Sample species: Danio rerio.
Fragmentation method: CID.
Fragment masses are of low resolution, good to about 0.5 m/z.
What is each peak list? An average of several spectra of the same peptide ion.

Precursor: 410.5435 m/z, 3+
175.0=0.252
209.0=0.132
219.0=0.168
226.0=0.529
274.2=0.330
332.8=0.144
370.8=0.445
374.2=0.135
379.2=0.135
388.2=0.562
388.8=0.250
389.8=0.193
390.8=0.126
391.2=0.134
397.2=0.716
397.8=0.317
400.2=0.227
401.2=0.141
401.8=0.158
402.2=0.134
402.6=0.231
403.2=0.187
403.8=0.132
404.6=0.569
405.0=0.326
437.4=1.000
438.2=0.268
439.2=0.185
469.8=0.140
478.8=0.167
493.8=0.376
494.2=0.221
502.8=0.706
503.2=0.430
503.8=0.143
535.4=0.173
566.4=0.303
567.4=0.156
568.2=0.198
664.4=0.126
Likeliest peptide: KPPPDEEYVR (almost certain)
Monoisotopic mass: 1228.6088 Da
Order not shown by the fragments: K1-P2, P3-D5
Labelled peaks:
* 437.4 = y3
* 397.2 = b7(2+)
* 502.8 = y8(2+)
* 404.6 = prec-H2O(3+)
* 274.2 = y2
* 566.4 = y4
* 438.2 = y3 13C
* 175.0 = y1
* 403.2 = b4-NH3
* 535.4 = b5
* 478.8 = b8(2+)
* 332.8 = b6(2+)
* 664.4 = b6